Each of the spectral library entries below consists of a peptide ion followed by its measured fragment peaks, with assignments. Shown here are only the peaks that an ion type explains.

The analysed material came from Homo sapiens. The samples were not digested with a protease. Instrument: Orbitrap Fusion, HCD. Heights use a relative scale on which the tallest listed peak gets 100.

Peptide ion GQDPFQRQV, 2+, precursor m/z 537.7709
84.045 49 Q-NH3 immonium
101.071 34 Q immonium
169.062 23 b2-NH3
186.089 34 b2
284.090 15 b3-NH3
301.117 21 b3
387.720 20 y6++
402.249 17 y3
529.263 19 p-NH3++
530.309 18 y4
677.379 18 y5
774.432 100 y6
889.460 37 y7
Chance of being right: 0.99

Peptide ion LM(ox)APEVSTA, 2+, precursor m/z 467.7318
84.044 14 E-H2O immonium
86.096 100 L/I immonium
90.055 17 y1
173.092 18 y2-H2O
191.103 60 y2
197.129 14 b2-CH4SO
261.127 43 b2
278.135 19 y3
298.140 17 internal APE
326.171 26 internal PEV
332.164 25 b3
397.208 12 internal APEV
458.726 13 p-H2O++
558.259 36 b5
657.328 46 b6
726.348 32 b7-H2O
744.360 31 b7
Chance of being right: 0.99

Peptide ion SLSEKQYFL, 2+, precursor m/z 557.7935
84.081 17 K-NH3 immonium
86.096 48 L/I immonium
120.081 71 F immonium
132.102 29 y1
136.076 20 Y immonium
173.128 100 a2
201.123 32 b2
279.170 16 y2
288.156 4 b3
292.130 4 internal QY
473.235 7 internal SEKQ
492.245 4 b8++
673.351 7 b6
836.414 12 b7
914.460 11 y7
983.481 4 b8
Chance of being right: 0.99

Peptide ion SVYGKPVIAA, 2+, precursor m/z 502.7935
84.081 32 K-NH3 immonium
86.096 50 L/I immonium
90.055 11 y1
136.076 23 Y immonium
159.113 100 a2
161.092 26 y2
169.134 11 internal PV-CO
186.124 9 internal GK
187.108 47 b2
197.129 19 internal PV
310.213 9 internal PVI
409.743 15 y8++
458.269 12 b9++
470.299 10 y5
655.415 14 y7
731.409 10 b7
801.447 7 y8-NH3
818.478 77 y8
844.492 26 b8
Chance of being right: 0.99

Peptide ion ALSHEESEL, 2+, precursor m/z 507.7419
84.044 29 E-H2O immonium
86.096 100 L/I immonium
102.055 21 E immonium
110.071 37 H immonium
132.102 87 y1
157.133 17 a2
185.128 7 b2
217.082 8 internal ES
225.098 16 internal SH
243.134 23 y2-H2O
354.141 10 internal SHE
433.188 8 b8-H2O++
442.193 19 b8++
483.184 8 internal SHEE
498.736 15 p-H2O++
538.262 13 b5
667.305 16 b6
736.327 16 b7-H2O
754.337 21 b7
830.353 9 y7
865.368 19 b8-H2O
883.378 68 b8
Chance of being right: 0.99